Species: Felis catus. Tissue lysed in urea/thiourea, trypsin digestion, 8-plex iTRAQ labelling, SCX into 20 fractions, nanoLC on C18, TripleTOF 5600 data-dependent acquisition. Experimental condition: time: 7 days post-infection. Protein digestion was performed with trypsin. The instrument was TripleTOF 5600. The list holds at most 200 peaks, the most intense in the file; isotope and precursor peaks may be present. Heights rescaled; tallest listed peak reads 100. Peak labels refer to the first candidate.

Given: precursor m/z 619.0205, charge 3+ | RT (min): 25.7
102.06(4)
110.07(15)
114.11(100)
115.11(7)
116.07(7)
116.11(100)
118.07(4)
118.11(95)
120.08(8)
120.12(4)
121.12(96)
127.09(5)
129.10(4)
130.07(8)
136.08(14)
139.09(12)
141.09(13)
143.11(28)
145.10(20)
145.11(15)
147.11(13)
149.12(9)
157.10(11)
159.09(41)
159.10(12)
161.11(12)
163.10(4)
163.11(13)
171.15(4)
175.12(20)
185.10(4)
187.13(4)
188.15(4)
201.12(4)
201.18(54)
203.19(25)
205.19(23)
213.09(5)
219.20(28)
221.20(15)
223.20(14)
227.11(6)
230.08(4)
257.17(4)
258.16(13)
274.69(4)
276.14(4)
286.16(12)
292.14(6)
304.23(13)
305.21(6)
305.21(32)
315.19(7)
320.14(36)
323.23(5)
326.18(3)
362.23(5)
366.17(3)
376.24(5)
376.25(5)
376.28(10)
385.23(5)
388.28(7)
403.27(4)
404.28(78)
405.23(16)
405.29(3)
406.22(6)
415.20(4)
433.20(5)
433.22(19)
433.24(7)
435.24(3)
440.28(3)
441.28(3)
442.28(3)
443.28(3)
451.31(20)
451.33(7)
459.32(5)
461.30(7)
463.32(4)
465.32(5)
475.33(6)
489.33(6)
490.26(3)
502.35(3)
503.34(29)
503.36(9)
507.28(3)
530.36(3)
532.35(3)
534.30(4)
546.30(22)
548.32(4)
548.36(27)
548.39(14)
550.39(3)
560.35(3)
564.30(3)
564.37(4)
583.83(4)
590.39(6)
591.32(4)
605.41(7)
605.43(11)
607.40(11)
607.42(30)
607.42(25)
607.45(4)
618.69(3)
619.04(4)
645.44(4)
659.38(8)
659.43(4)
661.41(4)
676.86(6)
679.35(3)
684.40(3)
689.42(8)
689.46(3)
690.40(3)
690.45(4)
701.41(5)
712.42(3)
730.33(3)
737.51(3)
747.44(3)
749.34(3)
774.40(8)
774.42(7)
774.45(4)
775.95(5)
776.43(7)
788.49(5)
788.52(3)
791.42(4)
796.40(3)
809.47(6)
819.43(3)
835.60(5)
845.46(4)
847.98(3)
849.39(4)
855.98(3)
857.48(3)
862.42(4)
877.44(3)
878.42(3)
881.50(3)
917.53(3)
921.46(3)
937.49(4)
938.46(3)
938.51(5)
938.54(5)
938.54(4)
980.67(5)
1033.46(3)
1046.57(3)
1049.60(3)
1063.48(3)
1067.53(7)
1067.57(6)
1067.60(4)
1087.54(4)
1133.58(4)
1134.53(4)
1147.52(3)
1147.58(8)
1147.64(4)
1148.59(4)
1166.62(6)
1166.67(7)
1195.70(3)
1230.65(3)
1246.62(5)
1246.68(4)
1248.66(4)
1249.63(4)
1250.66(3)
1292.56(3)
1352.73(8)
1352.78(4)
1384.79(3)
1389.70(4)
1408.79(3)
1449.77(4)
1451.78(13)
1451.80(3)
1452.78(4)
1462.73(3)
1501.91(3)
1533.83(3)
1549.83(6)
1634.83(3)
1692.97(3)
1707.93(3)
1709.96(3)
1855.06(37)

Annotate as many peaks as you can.
175.12 -> y1 +R, 607.42 -> y2 +K(itraq8), 809.47 -> y4 +SD, 938.51 -> y5 +E, 1067.57 -> y6 +E, 1166.62 -> y7 +V, 1352.73 -> y8 +W, 676.86 -> y8(2+), 1451.78 -> y9 +V, 404.28 -> b1 +(itraq8)-V, 503.34 -> b2 +V, 689.42 -> b3 +W, 788.49 -> b4 +V, 917.53 -> b5 +E, 1046.57 -> b6 +E, 1248.66 -> b8 +SD, 590.39 -> y2-NH3, 1230.65 -> b8-H2O, 376.28 -> a1, 1855.06 -> prec, 415.20 -> int. WVE, 102.06 -> imm E, 159.09 -> imm W, 305.21 -> whole tag, 114.11 -> tag reporter, 115.11 -> tag reporter, 116.11 -> tag reporter, 118.11 -> tag reporter, 120.12 -> tag reporter, 121.12 -> tag reporter, 1452.78 -> y9+i

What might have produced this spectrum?
(itraq8)-VVWVEESDK(itraq8)R (very high)

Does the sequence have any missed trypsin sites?
The chain stayed uncut after K9, which makes 1.

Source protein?
RNA helicase (DDX3X, A0ABI7VTC2), residues 419 to 428.

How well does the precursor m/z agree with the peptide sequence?
Theoretical m/z = 619.0226, thus error = -3.4 ppm.

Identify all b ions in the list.
b1, b2, b3, b4, b5, b6 and b8.